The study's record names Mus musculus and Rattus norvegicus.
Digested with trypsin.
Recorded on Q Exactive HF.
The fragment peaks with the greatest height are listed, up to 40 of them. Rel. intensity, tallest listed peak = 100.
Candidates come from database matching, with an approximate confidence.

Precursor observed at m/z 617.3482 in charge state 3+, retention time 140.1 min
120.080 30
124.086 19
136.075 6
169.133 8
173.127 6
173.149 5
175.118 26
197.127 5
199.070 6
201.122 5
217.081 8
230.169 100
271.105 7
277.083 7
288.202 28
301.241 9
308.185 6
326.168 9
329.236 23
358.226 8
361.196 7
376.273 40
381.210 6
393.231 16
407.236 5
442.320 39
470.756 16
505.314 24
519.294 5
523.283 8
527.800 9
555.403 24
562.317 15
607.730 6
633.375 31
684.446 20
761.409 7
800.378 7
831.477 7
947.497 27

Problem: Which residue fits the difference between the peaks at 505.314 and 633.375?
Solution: Between the peaks lies a gap of 128.061, matching glutamine (Q), for which the residue mass is 128.059.

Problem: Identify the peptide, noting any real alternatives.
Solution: [TMT6plex]-VLIEM[Oxidation]ADTVQEK[TMT6plex]
Confidence: 0.99
Next best: none found

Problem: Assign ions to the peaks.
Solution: 230.169 is tag ion, 301.241 is a1, 308.185 is y3-18^2, 329.236 is b1, 376.273 is y1, 442.320 is b2, 505.314 is y2, 555.403 is b3, 633.375 is y3, 684.446 is b4, 761.409 is y11^2, 831.477 is b5

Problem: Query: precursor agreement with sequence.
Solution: The calculated value is m/z 617.3497, and the resulting error is -2.4 ppm.

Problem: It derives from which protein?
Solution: Inactive phospholipase C-like protein 1 (Plcl1, Q3USB7, Mus musculus), residues 981 to 992 (shared; other genes: 1).

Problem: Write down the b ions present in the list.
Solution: b1, b2, b3, b4 and b5.

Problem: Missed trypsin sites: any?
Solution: Count: 0.